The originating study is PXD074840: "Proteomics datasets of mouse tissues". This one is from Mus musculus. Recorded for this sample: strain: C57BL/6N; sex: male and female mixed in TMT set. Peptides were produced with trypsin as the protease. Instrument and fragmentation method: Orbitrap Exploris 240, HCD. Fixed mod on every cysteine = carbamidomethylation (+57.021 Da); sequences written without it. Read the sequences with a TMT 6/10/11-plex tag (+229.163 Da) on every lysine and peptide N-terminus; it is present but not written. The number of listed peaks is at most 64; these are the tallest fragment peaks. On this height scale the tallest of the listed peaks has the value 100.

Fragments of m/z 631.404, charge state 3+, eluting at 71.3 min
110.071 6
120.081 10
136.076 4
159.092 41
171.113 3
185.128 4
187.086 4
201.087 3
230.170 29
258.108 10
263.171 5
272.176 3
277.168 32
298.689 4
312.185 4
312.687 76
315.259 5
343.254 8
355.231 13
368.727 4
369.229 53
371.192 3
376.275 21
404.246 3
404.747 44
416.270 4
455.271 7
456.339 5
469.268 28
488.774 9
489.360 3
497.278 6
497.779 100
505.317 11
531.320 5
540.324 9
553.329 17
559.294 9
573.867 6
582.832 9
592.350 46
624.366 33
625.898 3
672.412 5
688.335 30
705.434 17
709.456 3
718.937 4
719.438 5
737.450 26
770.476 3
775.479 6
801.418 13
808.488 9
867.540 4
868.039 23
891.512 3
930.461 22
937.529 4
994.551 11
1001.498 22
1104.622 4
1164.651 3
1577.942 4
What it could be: {"IIWQFIKEK": "strong"}
Monoisotopic mass: 1891.1904 Da; Share of listed intensity explained: 16%; Backbone bonds with an ion: 6 of 8; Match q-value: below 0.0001; From protein: Isocitrate dehydrogenase [NADP], mitochondrial (Idh2, P54071); Location: 61-69; Taxon: Mus musculus; Precursor neutral mass: 1891.190 Da; Order not shown by the fragments: F5-K7
Fragment assignments: 120.08: F immonium, 159.09: W immonium, 230.17: intact tag, 315.26: a1, 343.25: b1, 376.28: y1, 456.34: b2, 505.32: y2, 625.90: y6(2+), 718.94: y7(2+), 719.44: y7(2+) isotope, 770.48: b4, 775.48: y8(2+)
Probable co-eluting peptide: DVDEIEAWISEK [z=3] - 559.29: b3, 592.35: y3, 688.34: b4, 705.43: y4, 801.42: b5, 891.51: y5, 930.46: b6, 1001.50: b7